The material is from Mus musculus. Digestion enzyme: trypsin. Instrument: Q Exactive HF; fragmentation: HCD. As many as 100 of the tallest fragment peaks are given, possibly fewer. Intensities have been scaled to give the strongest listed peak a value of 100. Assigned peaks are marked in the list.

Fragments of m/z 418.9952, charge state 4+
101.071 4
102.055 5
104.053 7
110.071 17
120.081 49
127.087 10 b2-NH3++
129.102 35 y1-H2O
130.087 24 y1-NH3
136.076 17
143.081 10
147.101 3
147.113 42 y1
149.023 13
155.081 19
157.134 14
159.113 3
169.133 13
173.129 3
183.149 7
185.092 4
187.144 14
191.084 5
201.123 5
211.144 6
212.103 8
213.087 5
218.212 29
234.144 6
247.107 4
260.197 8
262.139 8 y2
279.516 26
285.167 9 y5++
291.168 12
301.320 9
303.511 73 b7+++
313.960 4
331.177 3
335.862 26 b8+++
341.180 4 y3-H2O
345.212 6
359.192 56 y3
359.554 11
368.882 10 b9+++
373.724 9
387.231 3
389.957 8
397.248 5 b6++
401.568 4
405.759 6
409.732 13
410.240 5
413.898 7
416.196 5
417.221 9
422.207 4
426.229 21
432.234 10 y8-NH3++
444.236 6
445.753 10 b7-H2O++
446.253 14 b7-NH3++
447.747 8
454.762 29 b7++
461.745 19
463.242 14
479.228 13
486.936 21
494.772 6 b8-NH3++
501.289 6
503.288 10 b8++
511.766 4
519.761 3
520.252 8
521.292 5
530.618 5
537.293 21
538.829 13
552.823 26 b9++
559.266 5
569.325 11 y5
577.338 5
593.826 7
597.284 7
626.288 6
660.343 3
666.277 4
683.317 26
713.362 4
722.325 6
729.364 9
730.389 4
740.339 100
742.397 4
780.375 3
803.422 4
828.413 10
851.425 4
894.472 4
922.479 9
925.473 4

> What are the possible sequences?
LRRRPNDPVPIPDK
Conf.: 99%